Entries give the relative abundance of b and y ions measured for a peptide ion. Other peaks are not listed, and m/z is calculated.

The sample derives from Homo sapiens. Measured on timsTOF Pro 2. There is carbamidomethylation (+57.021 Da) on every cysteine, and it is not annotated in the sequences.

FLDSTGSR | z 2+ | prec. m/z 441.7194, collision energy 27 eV
735.3632 = 45% y7 / 708.3199 = 12% b7
622.2791 = 100% y6 / 507.2521 = 74% y5
463.2187 = 13% b4 / 420.2201 = 20% y4
376.1867 = 20% b3 / 319.1725 = 16% y3
261.1598 = 17% b2

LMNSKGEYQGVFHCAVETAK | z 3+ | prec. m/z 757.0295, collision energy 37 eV
1218.5936 = 10% y11 / 1108.5092 = 28% b10
1078.4987 = 27% y19++ / 1062.5037 = 21% y9
1061.9879 = 20% b19++ / 1012.9784 = 25% y18++
975.9455 = 27% b17++ / 955.9569 = 16% y17++
915.4353 = 19% y8 / 912.4409 = 32% y16++
861.8900 = 28% b15++ / 848.3934 = 54% y15++
826.3714 = 36% b14++ / 778.3763 = 17% y7
760.3658 = 14% b7 / 746.3561 = 29% b13++
631.3232 = 16% b6 / 618.3457 = 35% y6
609.8004 = 18% y11++ / 547.3086 = 23% y5
531.7555 = 50% y9++ / 526.2475 = 25% b9++
458.2213 = 100% y8++ / 448.2402 = 25% y4
446.2068 = 34% b4 / 359.1747 = 43% b3

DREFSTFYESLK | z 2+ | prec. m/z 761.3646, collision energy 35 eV
1262.5323 = 42% b10 / 1175.5004 = 34% b9
1121.5514 = 28% y9 / 1046.4578 = 9% b8
883.3945 = 100% b7 / 786.4033 = 79% y6
736.3260 = 51% b6 / 639.3348 = 72% y5
401.1779 = 57% b3

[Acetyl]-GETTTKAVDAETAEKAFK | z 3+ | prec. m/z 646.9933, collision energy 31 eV
1208.6157 = 24% y11 / 1145.5321 = 30% b11
1109.5474 = 31% y10 / 1016.4895 = 10% b10
994.5204 = 41% y9 / 945.4524 = 57% b9
923.4833 = 12% y8 / 896.9336 = 44% b17++
830.4254 = 28% b8 / 823.3994 = 60% b16++
794.4407 = 100% y7 / 731.3570 = 38% b7
704.3776 = 35% y13++ / 693.3930 = 60% y6
660.3199 = 30% b6 / 659.3121 = 83% b13++
640.3301 = 26% y12++ / 623.7935 = 88% b12++
622.3559 = 27% y5 / 573.2697 = 25% b11++
508.7484 = 16% b10++ / 497.7638 = 36% y9++
493.3133 = 80% y4 / 473.2298 = 28% b9++
462.2453 = 47% y8++ / 397.7240 = 42% y7++
366.1822 = 48% b7++ / 365.2183 = 46% y3
347.2001 = 42% y6++ / 294.1812 = 50% y2

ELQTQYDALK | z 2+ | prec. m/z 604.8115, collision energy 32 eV
966.4891 = 56% y8 / 949.4261 = 19% b8
878.3890 = 12% b7 / 838.4305 = 100% y7
737.3828 = 39% y6 / 609.3243 = 87% y5
472.2402 = 28% b4 / 446.2609 = 77% y4
371.1925 = 39% b3 / 331.2340 = 60% y3
260.1969 = 46% y2

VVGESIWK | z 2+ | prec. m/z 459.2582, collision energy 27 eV
818.4407 = 43% y7 / 719.3723 = 100% y6
662.3508 = 9% y5 / 533.3082 = 17% y4
472.2402 = 7% b5 / 446.2762 = 8% y3
333.1921 = 63% y2 / 256.1656 = 18% b3